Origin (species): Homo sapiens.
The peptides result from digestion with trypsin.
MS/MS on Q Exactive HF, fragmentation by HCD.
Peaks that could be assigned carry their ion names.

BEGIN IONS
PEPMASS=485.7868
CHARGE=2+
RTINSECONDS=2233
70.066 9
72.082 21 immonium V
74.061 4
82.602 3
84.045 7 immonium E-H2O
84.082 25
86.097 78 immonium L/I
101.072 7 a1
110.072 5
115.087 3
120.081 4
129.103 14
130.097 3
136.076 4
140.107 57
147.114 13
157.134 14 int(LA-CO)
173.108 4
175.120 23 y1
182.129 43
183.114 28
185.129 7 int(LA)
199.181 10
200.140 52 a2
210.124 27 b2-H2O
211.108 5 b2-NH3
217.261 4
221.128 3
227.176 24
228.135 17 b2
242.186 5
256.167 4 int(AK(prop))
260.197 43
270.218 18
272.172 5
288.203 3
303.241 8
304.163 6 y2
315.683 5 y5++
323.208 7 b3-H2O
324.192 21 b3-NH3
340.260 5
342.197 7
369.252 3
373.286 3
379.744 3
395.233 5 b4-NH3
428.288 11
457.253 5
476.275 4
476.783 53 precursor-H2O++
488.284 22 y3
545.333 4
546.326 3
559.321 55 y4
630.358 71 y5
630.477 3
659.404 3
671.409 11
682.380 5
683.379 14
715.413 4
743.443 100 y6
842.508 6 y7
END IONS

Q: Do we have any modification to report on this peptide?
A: Yes. What should be reported: propionylation on K6.

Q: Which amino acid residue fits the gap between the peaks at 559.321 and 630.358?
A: The residue mass of alanine (A) is 71.037, which matches the gap of 71.037.

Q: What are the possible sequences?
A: QVLAAK(prop)ER
Estimated confidence: highly likely, 90%